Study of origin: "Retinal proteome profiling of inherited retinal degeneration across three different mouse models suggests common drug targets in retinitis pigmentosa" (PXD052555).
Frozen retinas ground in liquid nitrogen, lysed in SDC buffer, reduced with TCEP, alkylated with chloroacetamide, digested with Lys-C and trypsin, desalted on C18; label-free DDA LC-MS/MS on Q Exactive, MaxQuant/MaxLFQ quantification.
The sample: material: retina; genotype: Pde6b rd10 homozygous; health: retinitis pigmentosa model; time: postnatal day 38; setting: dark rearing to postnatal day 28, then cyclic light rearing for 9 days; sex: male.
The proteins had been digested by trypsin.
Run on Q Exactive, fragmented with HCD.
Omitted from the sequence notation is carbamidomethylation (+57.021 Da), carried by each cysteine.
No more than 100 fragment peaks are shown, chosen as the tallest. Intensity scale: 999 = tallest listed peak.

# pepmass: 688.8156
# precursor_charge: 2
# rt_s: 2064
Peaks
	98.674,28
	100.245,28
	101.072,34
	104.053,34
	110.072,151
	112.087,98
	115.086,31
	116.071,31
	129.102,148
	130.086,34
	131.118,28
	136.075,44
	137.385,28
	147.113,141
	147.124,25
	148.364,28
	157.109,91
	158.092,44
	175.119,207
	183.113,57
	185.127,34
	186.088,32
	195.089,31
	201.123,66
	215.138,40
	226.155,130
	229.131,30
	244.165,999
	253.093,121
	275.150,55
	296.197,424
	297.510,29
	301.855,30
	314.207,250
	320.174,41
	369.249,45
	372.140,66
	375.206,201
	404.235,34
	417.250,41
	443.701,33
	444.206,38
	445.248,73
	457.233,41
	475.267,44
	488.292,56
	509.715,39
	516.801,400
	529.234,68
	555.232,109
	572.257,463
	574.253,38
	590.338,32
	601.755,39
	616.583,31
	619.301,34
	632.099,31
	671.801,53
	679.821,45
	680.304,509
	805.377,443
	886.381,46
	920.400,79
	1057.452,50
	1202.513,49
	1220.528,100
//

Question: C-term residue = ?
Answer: Arginine, symbol R.

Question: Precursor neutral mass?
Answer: The m/z less the proton mass (1.00728), all multiplied by 2, is 1375.617 Da.

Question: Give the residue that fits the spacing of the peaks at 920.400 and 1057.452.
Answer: With a residue mass of 137.059, histidine (H) matches the gap of 137.052.

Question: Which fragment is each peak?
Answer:
Imm-M 104.053
Imm-H 110.072
Imm-R-NH3 112.087
Imm-Y 136.075
y1-H2O 157.109
y1-NH3 158.092
y1 175.119
y2-NH3 229.131
b2 320.174
b7^2 443.701
b3 457.233
y9^2 529.234
b4-NH3 555.232
b4 572.257
b10^2 601.755
y6 619.301
precursor-H2O^2 679.821
precursor-NH3^2 680.304
y7 805.377
b7 886.381
y8 920.400
y9 1057.452
b10 1202.513
y10 1220.528

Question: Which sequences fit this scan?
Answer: RYHDWGAMNAR, very high

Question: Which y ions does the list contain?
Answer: y1, y6, y7, y8, y9 and y10.

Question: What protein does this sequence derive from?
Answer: Gamma-crystallin F (Crygf, Q9CXV3), residues 153 to 163; it is shared, with other genes numbering 2.